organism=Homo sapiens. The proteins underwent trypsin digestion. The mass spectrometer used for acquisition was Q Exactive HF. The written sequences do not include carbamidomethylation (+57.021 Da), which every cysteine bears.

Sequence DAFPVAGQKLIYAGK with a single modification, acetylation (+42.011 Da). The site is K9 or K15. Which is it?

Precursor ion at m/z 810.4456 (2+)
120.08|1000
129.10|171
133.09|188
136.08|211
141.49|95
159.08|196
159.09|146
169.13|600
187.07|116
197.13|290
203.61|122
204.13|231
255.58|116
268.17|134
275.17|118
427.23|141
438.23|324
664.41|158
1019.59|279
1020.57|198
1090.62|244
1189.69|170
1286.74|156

y2 at 204.13, y4 at 438.23 and y6 at 664.41: consistent with K9, not with K15. K9 is the modified position, so the peptide reads DAFPVAGQK(+42.01)LIYAGK.

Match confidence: secure
Peak labels: 120.08 Imm-F, 129.10 y1-H2O, 136.08 Imm-Y, 159.08 a2, 169.13 internal PV-CO, 187.07 b2, 197.13 internal PV, 204.13 y2, 268.17 internal PVA, 275.17 y3, 427.23 internal AGQK(+42.01), 438.23 y4, 664.41 y6, 1019.59 y9, 1090.62 y10, 1189.69 y11, 1286.74 y12